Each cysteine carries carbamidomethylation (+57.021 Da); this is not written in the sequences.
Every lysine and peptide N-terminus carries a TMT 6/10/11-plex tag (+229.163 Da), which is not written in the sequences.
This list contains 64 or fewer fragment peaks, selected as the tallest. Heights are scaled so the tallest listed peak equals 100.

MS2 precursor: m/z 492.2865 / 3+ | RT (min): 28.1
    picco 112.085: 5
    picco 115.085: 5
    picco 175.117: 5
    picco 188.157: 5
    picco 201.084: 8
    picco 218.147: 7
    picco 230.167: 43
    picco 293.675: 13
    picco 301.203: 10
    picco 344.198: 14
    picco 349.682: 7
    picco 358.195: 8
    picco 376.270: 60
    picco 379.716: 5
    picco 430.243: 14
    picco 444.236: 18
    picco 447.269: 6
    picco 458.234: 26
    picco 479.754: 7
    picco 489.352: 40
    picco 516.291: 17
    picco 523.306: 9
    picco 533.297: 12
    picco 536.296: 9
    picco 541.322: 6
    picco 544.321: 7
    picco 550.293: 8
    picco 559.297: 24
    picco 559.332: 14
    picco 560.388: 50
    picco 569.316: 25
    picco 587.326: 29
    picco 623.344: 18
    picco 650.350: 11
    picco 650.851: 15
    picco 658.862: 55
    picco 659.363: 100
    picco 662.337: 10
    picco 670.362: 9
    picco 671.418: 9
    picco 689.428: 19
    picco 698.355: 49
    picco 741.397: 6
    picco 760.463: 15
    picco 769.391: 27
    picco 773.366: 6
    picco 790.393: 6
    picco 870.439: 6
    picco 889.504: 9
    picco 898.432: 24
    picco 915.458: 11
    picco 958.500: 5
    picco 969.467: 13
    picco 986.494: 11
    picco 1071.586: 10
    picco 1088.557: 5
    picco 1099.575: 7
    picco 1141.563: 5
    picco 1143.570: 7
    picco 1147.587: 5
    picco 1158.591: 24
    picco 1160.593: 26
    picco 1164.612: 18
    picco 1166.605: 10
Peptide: AEREAEALK
Estimated probability: 0.99
Chemical formula: C58[13C]8H113N15[15N]2O20
Monoisotopic mass: 1473.8557 Da
Backbone bonds with an ion: 8 of 8
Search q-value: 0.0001
Protein match: Probable ATP-dependent RNA helicase DDX23 (Ddx23, D3Z0M9)
Protein positions: 166-174
Neutral mass: 1473.838 Da
Assignments:
376.270	y1
489.352	y2
560.388	y3
689.428	y4
760.463	y5
889.504	y6
523.306	y7^2
301.203	b1
430.243	b2
293.675	b3^2
358.195	b4^2
915.458	b6
458.234	b6^2
986.494	b7
1099.575	b8
550.293	b8^2
671.418	y4-H2O
569.316	b3-NH3
698.355	b4-NH3
349.682	b4-NH3^2
769.391	b5-NH3
898.432	b6-NH3
969.467	b7-NH3
958.500	a7
1071.586	a8
201.084	internal-EA
112.085	imm R-NH3
230.167	tag ion

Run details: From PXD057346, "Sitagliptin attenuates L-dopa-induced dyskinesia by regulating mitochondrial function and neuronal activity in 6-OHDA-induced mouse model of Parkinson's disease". organism=Mus musculus. Conditions of this sample: run type: fraction series; material: striatum; mixed conditions: vehicle + L-dopa and sitagliptin + L-dopa; fraction: fraction 01. Proteins were digested with trypsin. Note that the data were acquired on Orbitrap Exploris 240 with HCD fragmentation.